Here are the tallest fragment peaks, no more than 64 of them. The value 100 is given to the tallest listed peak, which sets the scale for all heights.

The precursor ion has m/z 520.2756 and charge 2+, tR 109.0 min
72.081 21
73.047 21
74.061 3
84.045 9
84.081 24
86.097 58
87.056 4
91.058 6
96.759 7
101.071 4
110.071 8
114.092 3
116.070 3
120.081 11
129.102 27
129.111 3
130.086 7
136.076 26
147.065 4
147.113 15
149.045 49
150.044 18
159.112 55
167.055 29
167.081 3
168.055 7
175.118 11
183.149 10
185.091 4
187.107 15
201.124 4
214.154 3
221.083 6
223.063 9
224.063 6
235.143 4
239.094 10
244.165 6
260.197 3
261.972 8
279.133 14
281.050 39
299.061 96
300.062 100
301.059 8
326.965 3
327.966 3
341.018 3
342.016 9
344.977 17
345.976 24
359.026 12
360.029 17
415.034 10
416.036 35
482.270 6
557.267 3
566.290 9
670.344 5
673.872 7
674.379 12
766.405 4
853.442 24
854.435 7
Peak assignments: 175.118 y(1) +R, 566.290 y(4) +EVY, 766.405 y(6) +SI, 853.442 y(7) +S, 187.107 b(2) +SV, 159.112 a(2), 72.081 imm. V, 84.045 imm. E-H2O, 86.097 imm. L/I, 129.111 imm. R, 136.076 imm. Y
First choice: SVSSIEVYR (95%)
Modified residues: none
Explained intensity: 24%
Backbone bonds with an ion: 4 of 8
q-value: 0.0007
Protein match: Dystroglycan 1 (TRIADDRAFT_60041, B3S750)
Observed mass: 1038.537 Da

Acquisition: The sample was obtained from Trichoplax sp. H2. Experimental condition: material: whole animals. Digest: trypsin. MS instrument: Q Exactive | fragmentation: HCD.